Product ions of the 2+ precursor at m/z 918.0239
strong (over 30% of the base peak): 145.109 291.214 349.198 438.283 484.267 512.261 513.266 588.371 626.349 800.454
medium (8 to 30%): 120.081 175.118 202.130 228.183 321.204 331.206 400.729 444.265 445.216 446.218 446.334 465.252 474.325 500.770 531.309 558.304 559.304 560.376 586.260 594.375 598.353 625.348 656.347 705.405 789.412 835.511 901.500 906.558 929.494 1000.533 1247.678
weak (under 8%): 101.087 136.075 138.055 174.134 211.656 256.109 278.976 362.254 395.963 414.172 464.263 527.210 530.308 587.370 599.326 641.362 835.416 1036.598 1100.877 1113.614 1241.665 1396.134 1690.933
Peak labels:
b3 588.371
y1 291.214
y2 438.283
intact tag 145.109
b5 800.454
b6 929.494
b7 1000.533
y4 594.375
b7++ 500.770
a2 446.334
b2 474.325
b6++ 465.252
b1 202.130
a3 560.376
y5-NH3 705.405
y7 906.558
a6 901.500
y6 835.511
y10 1247.678
Imm-F 120.081
int K(itraq4)NPD 599.326
b8 1113.614
b9 1241.665
a1 174.134
Leading candidate: (itraq4)-GK(itraq4)NPDEALQGVFK(itraq4) (0.99)
Mods: an iTRAQ 4-plex tag on the N-terminus, an iTRAQ 4-plex tag on K2 and an iTRAQ 4-plex tag on K13
Elemental formula: C74[13C]9H135N20[15N]3O23
Monoisotopic mass: 1834.0314 Da
Mass error: +1.0 ppm
Bond coverage: 10 of 12
Protein match: Tubulin polymerization-promoting protein family member 2 (Tppp2, Q0P5Y3)
Position in protein: 84-96
Organism: Mus musculus
Measured neutral mass: 1834.033 Da
Residues whose order the peaks leave open: P4-D5, G10-V11

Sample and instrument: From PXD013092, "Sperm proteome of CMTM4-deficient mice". Sample from Mus musculus. Digestion protease: trypsin. What were the spectra measured on? Q Exactive.